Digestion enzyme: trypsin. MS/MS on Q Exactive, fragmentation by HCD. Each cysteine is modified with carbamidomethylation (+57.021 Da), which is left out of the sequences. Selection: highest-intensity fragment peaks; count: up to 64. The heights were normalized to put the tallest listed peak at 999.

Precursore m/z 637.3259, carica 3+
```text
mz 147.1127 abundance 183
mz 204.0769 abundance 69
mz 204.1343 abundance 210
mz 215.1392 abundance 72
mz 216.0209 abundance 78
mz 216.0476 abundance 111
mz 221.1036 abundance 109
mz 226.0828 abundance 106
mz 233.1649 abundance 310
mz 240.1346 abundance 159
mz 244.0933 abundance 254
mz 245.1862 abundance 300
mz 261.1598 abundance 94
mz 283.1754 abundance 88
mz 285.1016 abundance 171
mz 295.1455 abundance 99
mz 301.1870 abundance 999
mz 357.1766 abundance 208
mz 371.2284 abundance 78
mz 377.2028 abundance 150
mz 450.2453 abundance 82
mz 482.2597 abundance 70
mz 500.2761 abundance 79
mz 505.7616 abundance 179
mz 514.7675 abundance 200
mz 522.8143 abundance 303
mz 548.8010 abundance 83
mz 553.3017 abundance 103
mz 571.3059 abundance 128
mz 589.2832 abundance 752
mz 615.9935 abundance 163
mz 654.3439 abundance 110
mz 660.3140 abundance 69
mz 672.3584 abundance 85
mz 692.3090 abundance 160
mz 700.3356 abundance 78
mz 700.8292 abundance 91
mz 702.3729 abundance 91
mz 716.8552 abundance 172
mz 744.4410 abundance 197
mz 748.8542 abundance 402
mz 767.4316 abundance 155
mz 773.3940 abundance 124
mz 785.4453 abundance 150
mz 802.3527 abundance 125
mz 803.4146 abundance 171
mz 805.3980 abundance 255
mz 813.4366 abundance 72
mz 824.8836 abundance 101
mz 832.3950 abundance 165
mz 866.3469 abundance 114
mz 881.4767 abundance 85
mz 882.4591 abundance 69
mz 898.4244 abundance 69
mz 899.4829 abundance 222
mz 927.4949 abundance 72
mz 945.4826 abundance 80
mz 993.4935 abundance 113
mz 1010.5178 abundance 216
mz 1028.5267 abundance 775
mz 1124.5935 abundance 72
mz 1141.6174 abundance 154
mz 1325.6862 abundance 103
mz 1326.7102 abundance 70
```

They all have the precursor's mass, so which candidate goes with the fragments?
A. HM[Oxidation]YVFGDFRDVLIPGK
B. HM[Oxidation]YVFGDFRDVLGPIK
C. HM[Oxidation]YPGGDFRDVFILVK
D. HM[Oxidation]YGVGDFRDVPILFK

Answer: A (HM[Oxidation]YVFGDFRDVLIPGK).

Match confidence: confident
Peak annotations:
y1	147.1127
y2	204.1343
y3	301.1870
y7(2+)	371.2284
y9(2+)	522.8143
y14(2+)	813.4366
b2	285.1016
b7	866.3469
b11(2+)	692.3090
b12(2+)	748.8542
b13(2+)	805.3980
y3-H2O	283.1754
b2-CH4SO	221.1036
b7-CH4SO	802.3527
p-CH4SO(3+)	615.9935
Likely co-fragmented peptide: LFTFHADICTLPDTEK/3 at m/z 636.65, with b2 261.1598, y3 377.2028, y5 589.2832, y7 803.4146, b7 832.3950, b8 945.4826